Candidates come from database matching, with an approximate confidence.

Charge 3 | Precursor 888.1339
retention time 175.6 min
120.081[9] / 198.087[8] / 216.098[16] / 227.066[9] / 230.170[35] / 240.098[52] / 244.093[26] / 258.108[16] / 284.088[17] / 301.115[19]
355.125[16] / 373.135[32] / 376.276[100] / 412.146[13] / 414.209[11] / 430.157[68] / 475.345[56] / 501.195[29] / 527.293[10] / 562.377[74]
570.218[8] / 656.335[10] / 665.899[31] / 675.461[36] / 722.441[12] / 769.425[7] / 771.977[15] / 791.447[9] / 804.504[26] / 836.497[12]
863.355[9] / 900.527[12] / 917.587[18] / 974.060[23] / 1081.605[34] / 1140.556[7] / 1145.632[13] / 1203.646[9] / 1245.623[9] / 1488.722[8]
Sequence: (+42.01)-SQDGASQFQEVIRQELELSVK(+229.16)
Match confidence: 0.99
Next best: none found
Theoretical neutral mass: 2661.3813 Da | Matched intensity: 92% | Cleavages seen: 17 of 20 | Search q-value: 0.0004 | Source protein: UTP--glucose-1-phosphate uridylyltransferase (UGP2, Q16851) | Protein positions: 13-33 | Organism: Homo sapiens | Precursor neutral mass: 2661.380 Da
Fragment annotation: y1+ (376.276), y2+ (475.345), y3+ (562.377), y4+ (675.461), y5+ (804.504), y6+ (917.587), y9++ (665.899), y10++ (722.441), y11++ (771.977), y12++ (836.497), y13++ (900.527), y14++ (974.060), y16++ (1081.605), y18++ (1145.632), b2+ (258.108), b3+ (373.135), b4+ (430.157), b5+ (501.195), b8+ (863.355), b13+ (1488.722), b2-H2O+ (240.098), b3-H2O+ (355.125), b4-H2O+ (412.146), b6-H2O+ (570.218), internal SQ-H2O (198.087), internal SQ (216.098), internal QD (244.093), internal QDG (301.115), internal RQE (414.209), internal IRQE (527.293), Imm-F (120.081), tag ion (230.170)

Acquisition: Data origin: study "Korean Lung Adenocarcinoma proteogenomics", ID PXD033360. The origin of the sample is Homo sapiens. The sample: material: lung tissue; clinical group: never-smoker lung adenocarcinoma without EGFR or ALK alteration; extract: tryptic peptides, high-pH reversed-phase fraction, global proteome; fraction: 2. The peptides come from proteins digested with trypsin. Fragmentation was carried out by HCD, with Q Exactive as the instrument.